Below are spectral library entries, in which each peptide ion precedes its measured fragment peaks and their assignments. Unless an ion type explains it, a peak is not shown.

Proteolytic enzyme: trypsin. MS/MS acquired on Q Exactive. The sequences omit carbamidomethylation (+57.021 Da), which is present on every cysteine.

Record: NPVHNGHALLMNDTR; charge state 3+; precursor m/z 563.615
110.072|58 = H immonium
157.134|6 = internal-AL-CO
158.092|8 = y1-NH3
175.119|37 = y1
184.108|7 = a2
185.128|9 = internal-AL
195.075|11 = b2-NH3
209.102|6 = internal-HA
212.104|15 = b2
237.134|5 = internal-VH
252.107|7 = internal-HN
276.167|100 = y2
293.160|5 = b3-H2O
294.146|12 = b3-NH3
311.173|9 = b3
378.680|8 = b7++
505.236|11 = y4
636.278|29 = y5
749.363|35 = y6
862.442|23 = y7
933.481|12 = y8
1127.551|5 = y10
ID confidence: 99%

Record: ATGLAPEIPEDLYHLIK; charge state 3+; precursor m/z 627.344
110.072|12 = H immonium
129.102|28 = y1-H2O
130.086|16 = y1-NH3
136.076|20 = Y immonium
145.097|38 = a2
147.113|30 = y1
155.081|23 = b2-H2O
173.092|36 = b2
212.103|52 = b3-H2O
230.113|14 = b3
242.150|9 = internal-GLA
260.197|13 = y2
272.160|17 = internal-TGL
298.140|41 = internal-APE
315.204|21 = a4
325.188|7 = b4-H2O
340.186|42 = internal-PEI
342.131|10 = internal-PED
343.197|14 = b4
373.281|7 = y3
396.225|9 = b5-H2O
411.220|8 = internal-LAPE
510.342|13 = y4
673.404|7 = y5
755.332|17 = internal-PEDLYH
786.487|9 = y6
901.518|13 = y7
1030.557|9 = y8
1127.610|100 = y9
1240.687|7 = y10
ID confidence: 99%

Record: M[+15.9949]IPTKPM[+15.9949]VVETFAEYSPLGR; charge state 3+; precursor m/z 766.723
120.081|18 = F immonium
136.076|7 = Y immonium
171.113|4 = internal-LG
175.119|6 = y1
183.149|3 = internal-IP-CO
199.108|5 = internal-PT
201.087|3 = internal-AE
201.123|3 = internal-VE-CO
211.144|3 = internal-IP
219.113|2 = internal-FA
221.128|4 = internal-TF-CO
229.118|3 = internal-VE
230.150|3 = internal-TK
232.141|3 = y2
233.132|100 = a2
245.095|4 = internal-PM[+15.9949]
249.123|2 = internal-TF
261.126|20 = b2
327.203|9 = internal-PTK
344.164|4 = internal-PM[+15.9949]V
425.253|4 = y4-NH3
442.277|13 = y4
443.230|2 = internal-PM[+15.9949]VV
529.310|13 = y5
670.359|4 = internal-PTKPM[+15.9949]V
692.371|21 = y6
821.415|16 = y7
892.451|22 = y8
930.482|2 = b8
1029.548|2 = b9
1039.527|8 = y9
1140.572|6 = y10
1241.627|2 = b11-H2O
1269.613|7 = y11
1368.683|2 = y12
1647.836|3 = y15-CH4SO
ID confidence: 98%